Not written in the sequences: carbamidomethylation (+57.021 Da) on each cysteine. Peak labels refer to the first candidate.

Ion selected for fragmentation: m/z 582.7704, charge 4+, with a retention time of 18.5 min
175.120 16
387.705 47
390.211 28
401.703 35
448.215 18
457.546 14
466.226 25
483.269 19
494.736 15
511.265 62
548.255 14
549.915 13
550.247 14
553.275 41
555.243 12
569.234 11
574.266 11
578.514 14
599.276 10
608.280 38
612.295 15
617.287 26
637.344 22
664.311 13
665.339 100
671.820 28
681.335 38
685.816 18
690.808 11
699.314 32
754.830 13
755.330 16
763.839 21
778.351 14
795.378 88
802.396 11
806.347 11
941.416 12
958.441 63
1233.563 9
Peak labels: 175.12 -> y1 +R | 390.21 -> y3 +SQ | 553.28 -> y4 +Y | 681.34 -> y5 +Q | 795.38 -> y6 +N | 958.44 -> y7 +Y | 548.26 -> y8²⁺ +H | 699.31 -> y12²⁺ | 763.84 -> y13²⁺ +E | 555.24 -> y14³⁺ +H | 511.27 -> b5 | 665.34 -> b7 +PG | 802.40 -> b8 +H | 401.70 -> b8²⁺ | 466.23 -> b9²⁺ +E | 494.74 -> b10²⁺ +G | 1233.56 -> b13 +STG | 617.29 -> b13²⁺ | 685.82 -> b14²⁺ +H | 457.55 -> b14³⁺ | 549.92 -> b16³⁺ +YN | 664.31 -> y5-NH3 | 778.35 -> y6-NH3 | 941.42 -> y7-NH3 | 690.81 -> y12-NH3²⁺ | 754.83 -> y13-H2O²⁺ | 755.33 -> y13-NH3²⁺ | 608.28 -> b13-H2O²⁺ | 483.27 -> a5 | 637.34 -> a7 | 578.51 -> precursor-NH3⁴⁺ | 569.23 -> internal-YNQY | 550.25 -> b16³⁺+i
Top hit: RPGAEPGHEGSTGHYNQYSQR (0.99)
Elemental formula: C97H142N34O34
Monoisotopic mass: 2327.0428 Da
Precursor error: +4.2 ppm
Explained intensity: 86%
Cleavages seen: 12 of 20
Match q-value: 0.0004
Observed mass: 2327.052 Da
Order taken from the database: R1-E5, P6-G7, S11-G13, S19-Q20

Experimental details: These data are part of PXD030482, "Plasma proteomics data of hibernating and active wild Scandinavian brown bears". The sample analysed here came from Ursus arctos arctos. The sample: material: blood plasma (EDTA); extract: 50K MWCO filter permeate. Proteins were subjected to digestion with trypsin. Instrument: Q Exactive HF (fragmentation by HCD).